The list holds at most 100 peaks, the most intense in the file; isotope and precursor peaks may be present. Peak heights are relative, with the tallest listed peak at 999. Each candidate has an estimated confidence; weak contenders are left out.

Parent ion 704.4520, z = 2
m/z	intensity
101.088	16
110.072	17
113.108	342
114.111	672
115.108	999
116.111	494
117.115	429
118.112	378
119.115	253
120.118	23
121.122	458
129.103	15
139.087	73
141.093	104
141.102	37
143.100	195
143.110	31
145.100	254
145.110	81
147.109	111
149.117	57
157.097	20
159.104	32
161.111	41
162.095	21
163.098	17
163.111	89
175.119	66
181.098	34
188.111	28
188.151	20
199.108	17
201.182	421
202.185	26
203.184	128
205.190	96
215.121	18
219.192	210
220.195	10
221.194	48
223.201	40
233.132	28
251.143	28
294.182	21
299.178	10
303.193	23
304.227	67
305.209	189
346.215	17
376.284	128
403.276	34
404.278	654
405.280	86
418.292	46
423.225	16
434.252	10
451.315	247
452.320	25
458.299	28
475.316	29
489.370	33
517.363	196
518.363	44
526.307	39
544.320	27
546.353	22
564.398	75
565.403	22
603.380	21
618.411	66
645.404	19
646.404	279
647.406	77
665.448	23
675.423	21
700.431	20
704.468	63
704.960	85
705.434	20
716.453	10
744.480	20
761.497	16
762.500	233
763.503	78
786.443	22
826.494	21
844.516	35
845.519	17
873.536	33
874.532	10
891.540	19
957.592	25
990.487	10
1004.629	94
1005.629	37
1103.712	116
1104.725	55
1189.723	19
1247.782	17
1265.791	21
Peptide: [+304.2054]-VLEPTLK[+304.2054]
Confidence in the match: 98%
Mods: an iTRAQ 8-plex tag on the N-terminus and an iTRAQ 8-plex tag on K7
Elemental formula: C51[13C]14H114N14[15N]2O17
Monoisotopic mass: 1406.8958 Da
Bonds covered: 6 of 6
Observed mass: 1406.889 Da
Order not fixed by the main ion series: none
Assignments: 451.315 [y(1)] | 564.398 [y(2)] | 665.448 [y(3)] | 762.500 [y(4)] | 891.540 [y(5)] | 1004.629 [y(6)] | 404.278 [b(1)] | 517.363 [b(2)] | 646.404 [b(3)] | 844.516 [b(5)] | 957.592 [b(6)] | 744.480 [y(4)-H2O] | 873.536 [y(5)-H2O] | 826.494 [b(5)-H2O] | 376.284 [a(1)] | 489.370 [a(2)] | 618.411 [a(3)] | 305.209 [intact tag] | 113.108 [reporter] | 114.111 [reporter] | 115.108 [reporter] | 116.111 [reporter] | 117.115 [reporter] | 118.112 [reporter] | 119.115 [reporter] | 120.118 [reporter] | 121.122 [reporter] | 405.280 [b(1) iso1] | 452.320 [y(1) iso1] | 518.363 [b(2) iso1] | 565.403 [y(2) iso1] | 647.406 [b(3) iso1] | 763.503 [y(4) iso1] | 845.519 [b(5) iso1] | 874.532 [y(5)-H2O iso1] | 1005.629 [y(6) iso1]

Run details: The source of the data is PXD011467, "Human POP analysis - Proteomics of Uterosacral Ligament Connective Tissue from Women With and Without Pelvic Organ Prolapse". Organism(s): Homo sapiens. Conditions of this sample: material: uterosacral ligament connective tissue. The peptides result from digestion with trypsin. The experiment used Q Exactive as its mass spectrometer.